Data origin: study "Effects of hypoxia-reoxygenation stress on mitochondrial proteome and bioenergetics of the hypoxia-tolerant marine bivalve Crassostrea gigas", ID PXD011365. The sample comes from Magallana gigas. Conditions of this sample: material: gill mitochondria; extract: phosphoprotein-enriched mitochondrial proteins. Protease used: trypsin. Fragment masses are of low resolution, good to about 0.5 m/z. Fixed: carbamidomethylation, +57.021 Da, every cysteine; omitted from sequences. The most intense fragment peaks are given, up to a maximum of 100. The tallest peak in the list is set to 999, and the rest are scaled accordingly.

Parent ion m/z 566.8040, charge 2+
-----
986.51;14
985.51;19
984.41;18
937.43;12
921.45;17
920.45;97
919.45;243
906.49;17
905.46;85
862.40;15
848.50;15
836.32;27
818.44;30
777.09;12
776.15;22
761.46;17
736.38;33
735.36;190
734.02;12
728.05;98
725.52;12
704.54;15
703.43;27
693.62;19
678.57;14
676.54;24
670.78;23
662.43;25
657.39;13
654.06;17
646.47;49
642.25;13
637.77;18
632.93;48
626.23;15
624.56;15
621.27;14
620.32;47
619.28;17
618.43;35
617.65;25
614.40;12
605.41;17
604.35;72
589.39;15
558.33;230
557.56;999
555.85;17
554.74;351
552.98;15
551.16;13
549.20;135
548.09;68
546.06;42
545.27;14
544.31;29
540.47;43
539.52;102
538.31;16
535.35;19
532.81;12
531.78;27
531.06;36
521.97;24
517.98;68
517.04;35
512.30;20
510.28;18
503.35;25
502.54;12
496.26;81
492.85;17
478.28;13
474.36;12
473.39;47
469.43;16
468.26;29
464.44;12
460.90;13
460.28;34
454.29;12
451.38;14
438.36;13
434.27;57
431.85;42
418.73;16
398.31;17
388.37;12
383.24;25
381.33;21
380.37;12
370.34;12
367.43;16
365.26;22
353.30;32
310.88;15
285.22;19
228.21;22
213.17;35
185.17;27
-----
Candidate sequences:
#1 INGLMTDIQK (secure)
Molecular formula: C48H85N13O16S
Monoisotopic mass: 1131.5958 Da
Precursor error: -2.1 ppm
Share of listed intensity explained: 32%
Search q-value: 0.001
Fragment ions: 503.35 y4; 604.35 y5; 735.36 y6; 905.46 y8; 228.21 b2; 381.33 b4-NH3; 557.56 p-H2O 2+; 605.41 y5 13C; 736.38 y6 13C; 906.49 y8 13C